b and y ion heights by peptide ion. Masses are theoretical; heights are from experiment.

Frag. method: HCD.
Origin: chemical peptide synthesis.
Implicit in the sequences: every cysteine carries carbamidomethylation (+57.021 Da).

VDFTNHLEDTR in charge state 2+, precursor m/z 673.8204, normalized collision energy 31
276.167 <100>(y2) 566.773 <23>(y9 2+) 633.320 <18>(y5) 770.379 <18>(y6) 1071.474 <17>(b9) 624.286 <15>(y10 2+) 884.422 <15>(y7) 985.470 <11>(y8) 520.236 <10>(y4) 215.103 <8>(b2)
493.239 <8>(y8 2+) 714.321 <7>(b6) 175.119 <5>(y1) 385.693 <5>(y6 2+) 391.194 <5>(y3) 442.715 <5>(y7 2+) 827.405 <5>(b7) 1132.538 <5>(y9) 362.171 <4>(b3) 956.447 <3>(b8)
463.219 <2>(b4) 1247.565 <2>(y10) 577.262 <1>(b5)

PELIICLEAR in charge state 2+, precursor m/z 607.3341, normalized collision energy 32
761.397 <100>(y6) 227.103 <87>(b2) 987.566 <82>(y8) 340.187 <72>(b3) 874.482 <63>(y7) 648.313 <45>(y5) 1116.608 <34>(y9) 453.271 <19>(b4) 246.156 <16>(y2) 175.119 <7>(y1)
488.283 <7>(y4) 375.199 <5>(y3) 566.355 <3>(b5) 381.202 <2>(y6 2+) 726.385 <1>(b6)

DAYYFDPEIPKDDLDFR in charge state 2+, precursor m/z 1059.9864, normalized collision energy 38
322.187 <100>(y2) 1005.500 <41>(y8) 350.135 <34>(b3) 1344.679 <31>(y11) 665.325 <24>(y5) 550.298 <16>(y4) 175.119 <14>(y1) 187.071 <10>(b2) 1118.584 <9>(y9) 780.352 <6>(y6)
437.214 <3>(y3) 908.447 <3>(y7) 1247.627 <3>(y10) 503.254 <2>(y8 2+) 513.198 <2>(b4) 1459.706 <1>(y12) 1606.775 <1>(y13)

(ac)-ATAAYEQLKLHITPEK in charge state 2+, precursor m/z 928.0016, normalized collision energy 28
373.208 <100>(y3) 357.177 <65>(b4) 474.256 <47>(y4) 286.140 <43>(b3) 1482.795 <24>(b13) 724.399 <21>(y6) 520.240 <19>(b5) 965.578 <19>(y8) 1381.747 <18>(b12) 837.483 <17>(y7)
1131.604 <14>(b10) 1335.763 <13>(y11) 649.283 <12>(b6) 749.917 <12>(y12 2+) 871.478 <12>(y15 2+) 1078.662 <12>(y9) 1268.663 <12>(b11) 587.340 <10>(y5) 820.954 <10>(y14 2+) 890.425 <10>(b8)
1206.720 <10>(y10) 215.103 <9>(b2) 785.435 <9>(y13 2+) 854.949 <9>(b15 2+) 1498.826 <9>(y12) 147.113 <8>(y1) 741.901 <8>(b13 2+) 634.835 <6>(b11 2+) 276.155 <5>(y2) 668.385 <5>(y11 2+)
777.341 <5>(b7) 1569.864 <5>(y13) 691.377 <4>(b12 2+) 603.864 <2>(y10 2+)

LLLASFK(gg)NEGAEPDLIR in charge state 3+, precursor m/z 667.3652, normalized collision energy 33
613.367 <100>(y5) 870.468 <77>(y8) 227.175 <72>(b2) 1113.553 <52>(y10) 999.511 <27>(y9) 742.409 <26>(y6) 401.287 <21>(y3) 887.460 <18>(y15 2+) 813.446 <16>(y7) 340.259 <14>(b3)
678.349 <14>(y11 2+) 830.918 <14>(y14 2+) 175.119 <13>(y1) 1355.691 <11>(y11) 795.400 <10>(y13 2+) 751.884 <9>(y12 2+) 307.187 <8>(y5 2+) 516.314 <8>(y4) 288.203 <5>(y2) 944.002 <3>(y16 2+)

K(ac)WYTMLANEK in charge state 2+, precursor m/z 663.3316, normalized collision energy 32
969.471 <100>(y8) 357.192 <60>(b2) 806.408 <48>(y7) 461.235 <31>(y4) 390.198 <27>(y3) 1155.550 <24>(y9) 574.320 <23>(y5) 705.360 <20>(y6) 147.113 <17>(y1) 520.255 <14>(b3)
276.155 <4>(y2)

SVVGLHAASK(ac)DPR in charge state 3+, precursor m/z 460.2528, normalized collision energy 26
272.172 <100>(y2) 596.825 <68>(y11 2+) 187.108 <26>(b2) 547.291 <14>(y10 2+) 786.410 <11>(y7) 462.238 <10>(y8 2+) 715.373 <7>(y6) 644.336 <4>(y5) 175.119 <3>(y1) 286.176 <2>(b3)
518.780 <2>(y9 2+) 646.359 <2>(y12 2+) 923.469 <2>(y8)

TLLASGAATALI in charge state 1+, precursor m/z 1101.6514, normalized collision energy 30
614.351 <100>(b7) 399.260 <79>(b4) 215.139 <77>(b2) 328.223 <68>(b3) 685.388 <65>(b8) 786.436 <62>(b9) 857.473 <39>(b10) 543.314 <30>(b6)

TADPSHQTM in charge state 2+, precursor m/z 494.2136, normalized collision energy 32
173.092 <100>(b2) 700.308 <80>(y6) 288.119 <39>(b3) 815.335 <32>(y7) 516.224 <28>(y4) 150.058 <20>(y1) 350.658 <18>(y6 2+) 603.255 <14>(y5) 251.106 <9>(y2) 379.165 <5>(y3)
737.321 <5>(b7) 886.372 <5>(y8) 305.135 <2>(b6 2+) 419.688 <2>(b8 2+) 838.369 <2>(b8) 408.171 <1>(y7 2+) 609.263 <1>(b6)

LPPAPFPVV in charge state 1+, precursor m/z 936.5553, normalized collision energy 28
823.471 <100>(y8) 558.329 <76>(y5) 314.207 <64>(y3) 623.355 <46>(b6) 726.419 <31>(y7) 379.234 <21>(b4) 819.476 <18>(b8) 211.144 <14>(b2) 308.197 <7>(b3) 461.276 <6>(y4)
476.287 <6>(b5) 629.366 <4>(y6) 720.408 <3>(b7)

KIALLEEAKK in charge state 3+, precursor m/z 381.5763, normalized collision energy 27
604.330 <100>(y5) 426.307 <89>(b4) 475.287 <70>(y4) 539.392 <39>(b5) 717.414 <39>(y6) 346.245 <33>(y3) 451.271 <31>(y8 2+) 507.813 <24>(y9 2+) 275.208 <16>(y2) 830.498 <15>(y7)
313.223 <14>(b3) 359.211 <14>(y6 2+) 147.113 <13>(y1) 901.535 <12>(y8) 415.753 <11>(y7 2+) 668.434 <10>(b6) 173.626 <8>(y3 2+) 302.669 <7>(y5 2+) 238.147 <5>(y4 2+) 242.186 <4>(b2)
498.808 <2>(b9 2+) 797.477 <2>(b7) 868.514 <2>(b8)

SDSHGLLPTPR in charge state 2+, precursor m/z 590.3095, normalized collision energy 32
753.462 <100>(y7) 470.272 <60>(y4) 445.764 <46>(y8 2+) 583.356 <38>(y5) 489.280 <34>(y9 2+) 597.263 <25>(b6) 696.440 <20>(y6) 710.347 <20>(b7) 484.179 <19>(b5) 427.157 <16>(b4)
272.172 <8>(y2) 175.119 <7>(y1) 203.066 <6>(b2) 546.793 <5>(y10 2+) 373.219 <3>(y3) 977.553 <3>(y9) 908.447 <2>(b9)